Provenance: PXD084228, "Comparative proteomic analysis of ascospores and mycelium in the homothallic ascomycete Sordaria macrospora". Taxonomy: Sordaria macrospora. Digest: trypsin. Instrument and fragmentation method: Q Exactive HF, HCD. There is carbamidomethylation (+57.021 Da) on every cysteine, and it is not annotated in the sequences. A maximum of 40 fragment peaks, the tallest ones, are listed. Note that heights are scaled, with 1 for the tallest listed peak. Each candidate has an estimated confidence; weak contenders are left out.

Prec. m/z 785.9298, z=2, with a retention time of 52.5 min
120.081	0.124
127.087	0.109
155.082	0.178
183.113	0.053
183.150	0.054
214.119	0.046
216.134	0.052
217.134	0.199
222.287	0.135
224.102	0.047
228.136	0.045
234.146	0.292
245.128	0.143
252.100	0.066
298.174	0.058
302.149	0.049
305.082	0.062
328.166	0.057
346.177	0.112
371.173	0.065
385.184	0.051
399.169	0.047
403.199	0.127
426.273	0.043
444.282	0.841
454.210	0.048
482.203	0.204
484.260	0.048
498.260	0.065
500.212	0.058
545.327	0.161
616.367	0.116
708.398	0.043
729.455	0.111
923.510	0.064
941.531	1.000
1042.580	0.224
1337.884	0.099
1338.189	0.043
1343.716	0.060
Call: INGPFTPDLATPISK (confidence 0.99)
Precursor mass error: +3.0 ppm | Matched intensity: 78% | Bonds covered: 8 of 14 | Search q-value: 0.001 | Protein: Aconitate hydratase, mitochondrial (SMACR_03518, A0A8S9A201) | Taxon: Sordaria macrospora | Specificity: one end was not made by the enzyme | Residues the ladder does not order: I1-N2, G3-F5, P7-D8, P12-I13, S14-K15
Explained peaks:
ion	m/z
y2	234.146
y4	444.282
y5	545.327
y6	616.367
y7	729.455
y9	941.531
y10	1042.580
y13	1343.716
b2	228.136
y2-H2O	216.134
y4-H2O	426.273
y9-H2O	923.510
int. GP-CO	127.087
int. GP	155.082
int. PF-CO	217.134
int. PF	245.128
int. PIS	298.174
int. GPF	302.149
int. PFT-H2O	328.166
int. PFT	346.177
int. GPFT	403.199
int. PDLAT	498.260
F immonium	120.081